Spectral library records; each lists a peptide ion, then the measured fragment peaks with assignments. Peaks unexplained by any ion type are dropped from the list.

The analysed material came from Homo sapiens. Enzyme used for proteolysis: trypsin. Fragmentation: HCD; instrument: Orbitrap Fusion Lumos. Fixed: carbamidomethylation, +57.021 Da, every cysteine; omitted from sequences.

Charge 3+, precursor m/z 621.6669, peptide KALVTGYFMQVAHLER
	mz[110.07]=72 Imm-H
	mz[120.08]=94 Imm-F
	mz[136.08]=81 Imm-Y
	mz[175.12]=55 y(1)
	mz[183.11]=19 b(2)-NH3
	mz[200.14]=16 b(2)
	mz[277.66]=14 y(4)²⁺
	mz[284.20]=19 int(ALV)
	mz[304.16]=19 y(2)
	mz[322.14]=15 int(TGY)
	mz[412.29]=18 b(4)
	mz[417.25]=34 y(3)
	mz[554.31]=52 y(4)
	mz[565.79]=16 y(9)²⁺
	mz[625.34]=100 y(5)
	mz[675.84]=19 y(11)²⁺
	mz[724.41]=71 y(6)
	mz[726.36]=49 y(12)²⁺
	mz[733.43]=32 b(7)
	mz[775.90]=32 y(13)²⁺
	mz[832.44]=16 y(14)²⁺
	mz[835.45]=19 y(7)-NH3
	mz[852.47]=66 y(7)
	mz[880.50]=49 b(8)
	mz[983.51]=52 y(8)
	mz[1011.54]=25 b(9)
	mz[1130.58]=32 y(9)
	mz[1139.59]=20 b(10)
	mz[1451.72]=19 y(12)
Estimated confidence: 0.90